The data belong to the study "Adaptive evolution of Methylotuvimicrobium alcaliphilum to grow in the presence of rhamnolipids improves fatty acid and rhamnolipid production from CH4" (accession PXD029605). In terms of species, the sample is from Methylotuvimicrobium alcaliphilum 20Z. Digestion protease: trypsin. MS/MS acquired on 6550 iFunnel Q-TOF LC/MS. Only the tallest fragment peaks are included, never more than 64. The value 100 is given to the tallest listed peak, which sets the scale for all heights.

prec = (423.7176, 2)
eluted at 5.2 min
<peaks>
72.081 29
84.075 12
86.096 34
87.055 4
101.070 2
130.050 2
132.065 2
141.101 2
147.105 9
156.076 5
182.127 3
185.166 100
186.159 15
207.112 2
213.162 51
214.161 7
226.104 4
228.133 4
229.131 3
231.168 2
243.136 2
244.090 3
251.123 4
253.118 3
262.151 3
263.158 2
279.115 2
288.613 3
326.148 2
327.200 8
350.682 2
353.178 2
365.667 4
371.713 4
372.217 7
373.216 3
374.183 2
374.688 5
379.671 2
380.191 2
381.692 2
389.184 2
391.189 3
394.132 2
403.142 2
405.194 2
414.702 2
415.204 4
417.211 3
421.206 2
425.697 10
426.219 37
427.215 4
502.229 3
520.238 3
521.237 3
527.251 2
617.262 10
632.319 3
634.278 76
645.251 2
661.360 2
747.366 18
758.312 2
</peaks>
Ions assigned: [(262.151, "y2 +SR"), (391.189, "y3 +E"), (520.238, "y4 +E"), (634.278, "y5 +N"), (747.366, "y6 +I"), (374.183, "y6++"), (213.162, "b2 +VI"), (327.200, "b3 +N"), (502.229, "y4-H2O"), (617.262, "y5-NH3"), (365.667, "y6-NH3++"), (185.166, "a2"), (415.204, "precursor-NH3++"), (228.133, "IN internal"), (244.090, "NE internal"), (72.081, "immonium V"), (86.096, "immonium L/I"), (87.055, "immonium N")]
Putative peptide: VINEESR
Confidence in the match: 0.98
Next best: n/a
Monoisotopic mass: 845.4243 Da; Matched intensity: 64%; Bonds covered: 5 of 6; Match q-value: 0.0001; From protein: Ketol-acid reductoisomerase (NADP(+)) (ilvC, G4STI0); Residues: 265-271; Organism: Methylotuvimicrobium alcaliphilum; Order not shown by the fragments: S6-R7